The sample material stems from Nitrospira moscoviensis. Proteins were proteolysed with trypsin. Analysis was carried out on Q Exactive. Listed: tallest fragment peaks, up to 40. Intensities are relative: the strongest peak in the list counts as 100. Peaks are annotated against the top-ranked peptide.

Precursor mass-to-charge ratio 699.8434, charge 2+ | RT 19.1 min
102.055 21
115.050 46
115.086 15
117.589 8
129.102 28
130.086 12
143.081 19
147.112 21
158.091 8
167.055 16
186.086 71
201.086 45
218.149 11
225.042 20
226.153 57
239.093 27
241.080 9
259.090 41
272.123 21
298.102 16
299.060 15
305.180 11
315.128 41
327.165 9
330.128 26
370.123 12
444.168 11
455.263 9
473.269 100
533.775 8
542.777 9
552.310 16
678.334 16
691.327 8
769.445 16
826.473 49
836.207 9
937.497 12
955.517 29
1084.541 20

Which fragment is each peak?
y1	147.112
y2	218.149
y3	305.180
y5	473.269
y8	769.445
y9	826.473
y10	955.517
y11 2+	542.777
b1	115.050
b2	186.086
b3	315.128
b4	444.168
y1-H2O	129.102
y1-NH3	130.086
y5-H2O	455.263
y10-H2O	937.497
y11-H2O 2+	533.775
a2	158.091
parent-NH3 2+	691.327
internal AE	201.086
internal PK	226.153
internal EE-H2O	241.080
internal EE	259.090
internal PASA	327.165
internal AEE	330.128
internal PKPASA	552.310
imm E	102.055

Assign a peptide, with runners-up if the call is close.
1) (+43.01)-AAEEEGAPKPASAK	high, 85%

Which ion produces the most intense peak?
m/z 473.269 is assigned as y5, that is, the last 5 residues (PASAK), charge 1+.

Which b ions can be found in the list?
b1, b2, b3 and b4.